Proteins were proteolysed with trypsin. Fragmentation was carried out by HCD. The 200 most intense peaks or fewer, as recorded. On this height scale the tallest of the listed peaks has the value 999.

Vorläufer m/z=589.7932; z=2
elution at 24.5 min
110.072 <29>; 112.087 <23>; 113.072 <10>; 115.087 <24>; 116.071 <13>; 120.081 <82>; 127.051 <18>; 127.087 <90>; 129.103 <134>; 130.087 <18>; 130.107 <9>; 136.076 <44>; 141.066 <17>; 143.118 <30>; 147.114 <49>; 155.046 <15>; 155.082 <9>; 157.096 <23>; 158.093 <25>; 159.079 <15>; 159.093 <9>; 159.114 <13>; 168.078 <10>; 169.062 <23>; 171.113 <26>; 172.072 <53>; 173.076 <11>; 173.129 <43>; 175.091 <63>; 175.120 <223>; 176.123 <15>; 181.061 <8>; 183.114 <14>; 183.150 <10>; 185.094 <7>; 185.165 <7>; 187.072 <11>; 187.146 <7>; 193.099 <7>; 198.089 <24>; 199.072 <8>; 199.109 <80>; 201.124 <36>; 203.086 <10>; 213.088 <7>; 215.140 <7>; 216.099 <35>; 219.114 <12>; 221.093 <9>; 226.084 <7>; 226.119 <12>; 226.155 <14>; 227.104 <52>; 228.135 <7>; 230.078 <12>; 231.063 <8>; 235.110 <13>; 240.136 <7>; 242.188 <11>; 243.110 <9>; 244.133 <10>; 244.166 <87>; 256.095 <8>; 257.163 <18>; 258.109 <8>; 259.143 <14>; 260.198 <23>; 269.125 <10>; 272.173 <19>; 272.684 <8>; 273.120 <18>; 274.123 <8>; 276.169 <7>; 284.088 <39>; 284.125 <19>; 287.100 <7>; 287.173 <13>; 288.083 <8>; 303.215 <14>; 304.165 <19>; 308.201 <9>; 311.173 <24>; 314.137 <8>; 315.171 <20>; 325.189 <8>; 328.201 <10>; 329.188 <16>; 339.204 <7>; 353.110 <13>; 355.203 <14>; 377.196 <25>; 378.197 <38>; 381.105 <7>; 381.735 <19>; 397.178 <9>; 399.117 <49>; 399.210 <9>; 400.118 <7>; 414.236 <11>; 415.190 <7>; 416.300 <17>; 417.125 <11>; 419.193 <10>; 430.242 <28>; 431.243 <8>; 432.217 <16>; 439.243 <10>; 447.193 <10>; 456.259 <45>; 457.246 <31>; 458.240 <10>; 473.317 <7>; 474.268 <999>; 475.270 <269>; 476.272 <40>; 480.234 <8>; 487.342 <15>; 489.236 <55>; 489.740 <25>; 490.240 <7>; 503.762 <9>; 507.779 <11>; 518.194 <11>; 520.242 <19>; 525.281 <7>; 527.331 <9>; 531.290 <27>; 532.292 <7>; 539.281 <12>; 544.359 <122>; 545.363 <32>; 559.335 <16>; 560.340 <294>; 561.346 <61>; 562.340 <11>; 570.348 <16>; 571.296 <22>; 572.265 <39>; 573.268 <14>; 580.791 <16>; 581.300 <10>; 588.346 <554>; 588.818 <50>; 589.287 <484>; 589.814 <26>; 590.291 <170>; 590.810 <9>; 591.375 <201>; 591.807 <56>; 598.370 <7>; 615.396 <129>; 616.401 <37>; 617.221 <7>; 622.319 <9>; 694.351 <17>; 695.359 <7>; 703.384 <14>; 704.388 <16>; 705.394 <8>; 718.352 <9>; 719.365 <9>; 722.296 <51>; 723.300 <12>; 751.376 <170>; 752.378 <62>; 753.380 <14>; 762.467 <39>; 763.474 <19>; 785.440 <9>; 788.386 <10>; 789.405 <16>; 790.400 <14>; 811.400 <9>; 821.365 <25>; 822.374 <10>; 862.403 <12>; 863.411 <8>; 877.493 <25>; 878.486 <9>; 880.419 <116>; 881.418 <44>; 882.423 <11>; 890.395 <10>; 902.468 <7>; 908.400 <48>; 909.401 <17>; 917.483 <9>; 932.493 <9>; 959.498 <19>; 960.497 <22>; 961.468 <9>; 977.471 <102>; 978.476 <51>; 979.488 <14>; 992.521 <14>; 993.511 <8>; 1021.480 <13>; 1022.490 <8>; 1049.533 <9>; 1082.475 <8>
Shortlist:
1. EGDDFAGALKR | confident
Modifications: none | Chemical formula: C50H79N15O18 | Precursor mass error: -0.8 ppm | Backbone bonds with an ion: 10 of 10 | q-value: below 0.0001
Marked peaks:
175.120  y1
615.396  y6
544.359  y5
120.081  F immonium
399.117  b4-H2O
762.467  y7
284.088  b3-H2O
616.401  y6 isotope
545.363  y5 isotope
430.242  y8-H2O^2
877.493  y8
158.093  y1-NH3
112.087  R-NH3 immonium
169.062  b2-H2O
763.474  y7 isotope
381.735  y7^2
416.300  y3
580.791  p-H2O^2
159.079  a2
176.123  y1 isotope
487.342  y4
992.521  y9
303.215  y2
417.125  b4
187.072  b2
527.331  y5-NH3
1049.533  y10
308.201  y6^2
272.684  y5^2
400.118  b4-H2O isotope
598.370  y6-NH3
617.221  b6-H2O